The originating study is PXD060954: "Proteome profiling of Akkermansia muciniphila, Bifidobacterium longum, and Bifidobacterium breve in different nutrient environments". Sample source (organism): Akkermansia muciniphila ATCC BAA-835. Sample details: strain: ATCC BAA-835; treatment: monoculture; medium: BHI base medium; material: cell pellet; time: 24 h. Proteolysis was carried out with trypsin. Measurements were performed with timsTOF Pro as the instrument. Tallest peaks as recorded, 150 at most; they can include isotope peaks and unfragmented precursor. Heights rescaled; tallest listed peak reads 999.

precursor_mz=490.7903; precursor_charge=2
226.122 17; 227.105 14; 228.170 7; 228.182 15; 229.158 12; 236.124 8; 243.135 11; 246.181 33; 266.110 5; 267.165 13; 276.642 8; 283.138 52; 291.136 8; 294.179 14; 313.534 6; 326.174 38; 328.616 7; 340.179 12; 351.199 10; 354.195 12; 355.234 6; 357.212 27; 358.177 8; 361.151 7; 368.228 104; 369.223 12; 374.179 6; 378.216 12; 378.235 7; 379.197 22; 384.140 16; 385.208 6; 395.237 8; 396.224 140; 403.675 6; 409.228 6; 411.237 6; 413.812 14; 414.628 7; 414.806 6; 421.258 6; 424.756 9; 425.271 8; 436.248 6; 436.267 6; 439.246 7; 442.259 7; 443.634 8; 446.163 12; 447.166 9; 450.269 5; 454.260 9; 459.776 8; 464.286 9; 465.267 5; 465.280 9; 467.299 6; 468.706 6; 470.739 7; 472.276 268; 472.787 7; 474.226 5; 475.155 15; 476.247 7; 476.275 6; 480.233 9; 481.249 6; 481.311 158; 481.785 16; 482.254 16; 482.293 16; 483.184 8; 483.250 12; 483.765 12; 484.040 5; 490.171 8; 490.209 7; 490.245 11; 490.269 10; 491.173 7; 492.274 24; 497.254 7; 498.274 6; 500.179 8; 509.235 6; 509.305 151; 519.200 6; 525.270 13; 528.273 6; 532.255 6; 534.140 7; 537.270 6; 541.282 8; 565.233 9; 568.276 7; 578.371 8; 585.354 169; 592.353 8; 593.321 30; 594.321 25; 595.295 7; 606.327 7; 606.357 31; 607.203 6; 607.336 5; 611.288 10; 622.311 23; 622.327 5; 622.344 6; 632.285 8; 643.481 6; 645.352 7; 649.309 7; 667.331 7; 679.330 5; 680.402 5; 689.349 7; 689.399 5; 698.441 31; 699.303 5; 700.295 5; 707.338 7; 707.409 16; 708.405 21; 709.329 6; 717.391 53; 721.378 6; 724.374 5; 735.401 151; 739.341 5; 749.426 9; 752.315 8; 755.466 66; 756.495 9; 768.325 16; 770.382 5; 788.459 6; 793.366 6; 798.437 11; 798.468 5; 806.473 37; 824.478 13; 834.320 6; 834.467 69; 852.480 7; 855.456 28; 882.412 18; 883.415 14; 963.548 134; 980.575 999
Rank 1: KN[Ammonia-loss]GLLPEVK, 75%
Neutral mass: 979.566 Da
Interpreted peaks:
b2: 226.122
y2-18: 228.170
y2-17: 229.158
y2: 246.181
b3-17: 266.110
b3: 283.138
y3-18: 357.212
a4: 368.228
y7-18^2+: 369.223
b4-18: 378.216
y7^2+: 378.235
b4-17: 379.197
b4: 396.224
b8-17^2+: 409.228
y4-18: 454.260
y4: 472.276
a5: 481.311
p-18^2+: 481.785
b5: 509.305
y5: 585.354
b6: 606.357
y6: 698.441
a7: 707.409
b7-18: 717.391
b7: 735.401
y7: 755.466
a8: 806.473
b8: 834.467
y8: 852.480
p: 980.575